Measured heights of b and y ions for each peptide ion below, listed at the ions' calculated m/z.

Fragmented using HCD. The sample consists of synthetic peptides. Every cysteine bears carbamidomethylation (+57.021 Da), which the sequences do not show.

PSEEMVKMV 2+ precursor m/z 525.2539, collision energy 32
118.086 40 y1
185.092 47 b2
249.127 66 y2
314.135 31 b3
377.222 67 y3
401.194 3 b7++
443.177 64 b4
466.714 33 b8++
476.290 29 y4
574.218 100 b5
607.331 10 y5
673.286 60 b6
736.373 12 y6
801.381 16 b7
865.416 14 y7
932.422 5 b8
952.448 48 y8

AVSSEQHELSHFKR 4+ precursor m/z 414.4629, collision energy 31
171.113 40 b2
175.119 47 y1
294.174 23 y4++
303.214 17 y2
337.690 12 y5++
351.858 10 y8+++
394.232 13 y6++
394.544 4 y9+++
437.558 8 y10+++
450.282 66 y3
458.754 15 y7++
466.569 47 y11+++
495.580 87 y12+++
527.283 100 y8++
587.341 28 y4
591.312 21 y9++
655.834 37 y10++
674.373 36 y5
699.350 41 y11++
742.866 22 y12++
787.457 36 y6
916.500 32 y7
1053.559 10 y8

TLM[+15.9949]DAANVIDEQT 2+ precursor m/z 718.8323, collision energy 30
120.066 22 y1
215.139 26 b2
248.124 57 y2
362.174 13 b3
377.167 9 y3
477.201 25 b4
492.194 9 y4
548.238 29 b5
605.278 12 y5
619.276 32 b6
704.346 5 y6
733.319 47 b7
832.387 100 b8
945.471 11 b9
1060.498 4 b10

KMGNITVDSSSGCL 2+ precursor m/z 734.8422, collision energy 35
132.102 15 y1
260.143 5 b2
292.133 100 y2
317.164 5 b3
349.154 16 y3
430.221 5 b8++
431.207 10 b4
436.186 10 y4
473.737 4 b9++
523.218 5 y5
544.291 43 b5
645.339 23 b6
725.277 2 y7
744.407 36 b7
859.434 35 b8
946.466 14 b9
1033.498 15 b10
1120.530 7 b11
1177.552 14 b12
1337.582 2 b13

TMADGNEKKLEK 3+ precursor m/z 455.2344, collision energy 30
147.113 10 y1
233.095 8 b2
276.155 4 y2
389.239 3 y3
444.761 2 y7++
473.272 29 y8++
530.785 17 y9++
566.304 100 y10++
631.824 30 y11++
888.515 1 y7
945.536 5 y8
1060.563 2 y9

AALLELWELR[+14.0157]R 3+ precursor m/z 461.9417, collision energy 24
143.081 11 b2
175.119 1 y1
256.166 7 b3
387.224 3 y5++
443.767 7 y6++
508.288 39 y7++
564.830 72 y8++
621.372 100 y9++
656.890 24 y10++

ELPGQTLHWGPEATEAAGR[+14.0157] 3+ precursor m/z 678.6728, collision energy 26
243.134 13 b2
317.193 2 y3
388.230 8 y4
458.230 8 y9++
517.273 8 y5
579.781 6 y11++
618.321 12 y6
648.310 6 y12++
689.358 8 y7
704.852 4 y13++
755.376 12 y14++
818.400 2 y8
819.405 4 y15++
847.916 15 y16++
896.442 100 y17++
915.453 6 y9
972.474 8 y10
1158.554 2 y11

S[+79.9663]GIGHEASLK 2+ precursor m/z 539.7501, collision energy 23
147.113 27 y1
260.197 7 y2
338.111 45 b3
342.687 3 y6++
347.229 12 y3
371.198 18 y7++
395.133 5 b4
418.266 17 y4
427.740 18 y8++
456.251 53 y9++
532.192 11 b5
547.309 21 y5
661.234 8 b6
684.367 23 y6
732.271 7 b7
741.389 100 y7
819.303 5 b8
932.387 13 b9